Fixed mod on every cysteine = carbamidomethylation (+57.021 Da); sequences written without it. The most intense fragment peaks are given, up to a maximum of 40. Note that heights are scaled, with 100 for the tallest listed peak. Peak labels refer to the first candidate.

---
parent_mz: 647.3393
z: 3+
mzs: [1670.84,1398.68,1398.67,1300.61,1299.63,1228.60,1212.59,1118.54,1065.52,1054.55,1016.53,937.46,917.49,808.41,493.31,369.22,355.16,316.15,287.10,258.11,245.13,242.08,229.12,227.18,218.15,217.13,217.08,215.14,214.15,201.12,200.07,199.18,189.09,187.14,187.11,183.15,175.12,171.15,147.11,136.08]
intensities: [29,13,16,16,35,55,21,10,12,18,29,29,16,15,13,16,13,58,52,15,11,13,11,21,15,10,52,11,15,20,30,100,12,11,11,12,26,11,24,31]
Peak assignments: a2 = 199.18, internal SEV = 316.15, y11 = 1299.63, y8 = 937.46, y1 = 147.11, b2 = 227.18, y10 = 1212.59, y7 = 808.41, y12 = 1398.68, y4 = 493.31, y9 = 1065.52
Proposed peptide: LISEVVSFQEAEDAFKK
Conf.: 0.99
Mods: none | Chemical formula: C88H138N20O29 | Theoretical neutral mass: 1938.9939 Da | Precursor mass error: +1.1 ppm | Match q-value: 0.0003 | Protein match: L-arabinitol 4-dehydrogenase (BJF96_g8666, A0A2J8BTK9) | Protein's organism: Verticillium dahliae | Measured neutral mass: 1938.996 Da | Stretches of unproven order: S3-V5, A11-D13, A14-K16

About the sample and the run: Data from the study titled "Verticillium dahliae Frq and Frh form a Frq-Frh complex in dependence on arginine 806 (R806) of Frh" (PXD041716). The sample material stems from Verticillium dahliae JR2. The sample: strain: JR2; material: mycelium; medium: simulated xylem medium; time: 2 days; extract: GFP pull-down eluate. Cleavage enzyme: trypsin. Recorded on Q Exactive HF. The software merged each recognised isotope cluster into one peak at charge 1.